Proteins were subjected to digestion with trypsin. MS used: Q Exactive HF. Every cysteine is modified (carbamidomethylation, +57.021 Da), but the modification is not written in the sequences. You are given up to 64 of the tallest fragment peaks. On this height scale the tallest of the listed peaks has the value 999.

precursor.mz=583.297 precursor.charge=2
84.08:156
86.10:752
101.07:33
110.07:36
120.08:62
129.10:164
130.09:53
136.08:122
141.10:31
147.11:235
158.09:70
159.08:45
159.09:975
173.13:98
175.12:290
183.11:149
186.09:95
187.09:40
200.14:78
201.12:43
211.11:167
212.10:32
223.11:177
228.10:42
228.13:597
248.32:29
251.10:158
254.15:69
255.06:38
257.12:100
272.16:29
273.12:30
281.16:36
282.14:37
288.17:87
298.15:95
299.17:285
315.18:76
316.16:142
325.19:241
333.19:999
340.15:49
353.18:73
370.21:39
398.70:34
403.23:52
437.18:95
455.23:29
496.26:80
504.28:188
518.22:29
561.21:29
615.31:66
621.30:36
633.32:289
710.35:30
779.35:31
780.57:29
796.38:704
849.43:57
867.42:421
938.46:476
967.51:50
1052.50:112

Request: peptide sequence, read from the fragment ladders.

The precursor m/z of 583.297 at charge 2+ translates to a neutral mass of 1164.579 Da.

y ions in order from the C-terminus, measured from water plus a proton (19.018):
y1 175.12: +156.10 = R
y3 403.23: +228.11 = a gap consistent with D + L/I, or E + V, or M + P
y4 504.28: +101.05 = T
y5 633.32: +129.04 = E
y6 796.38: +163.06 = Y
y7 867.42: +71.04 = A
y8 938.46: +71.04 = A
y9 1052.50: +114.04 = N
Last y -> MH+ (whole peptide): 113.09 = L/I

b series (read from the N-terminus; start 1.007, a proton):
b2 228.13: +227.12 = a gap consistent with A + R, or L/I + N, or Q + V
b3 299.17: +71.04 = A
b4 370.21: +71.04 = A

The steps fix LNAAYET<228.11>R, where a mass stands for residues that they leave open. Each L may be isoleucine.

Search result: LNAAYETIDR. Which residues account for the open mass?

The gap of 228.11 is ID, calculated 228.111.
Calculated mass 1164.578 Da; observed 1164.579 Da.

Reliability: high
Annotated peaks:
86.10	L/I immonium
136.08	Y immonium
158.09	y1-NH3
175.12	y1
186.09	int NA
200.14	a2
211.11	b2-NH3
228.13	b2
257.12	int NAA
273.12	y2-NH3
281.16	b3-H2O
282.14	b3-NH3
299.17	b3
353.18	b4-NH3
370.21	b4
398.70	y6^2+
403.23	y3
504.28	y4
615.31	y5-H2O
633.32	y5
779.35	y6-NH3
796.38	y6
867.42	y7
938.46	y8
1052.50	y9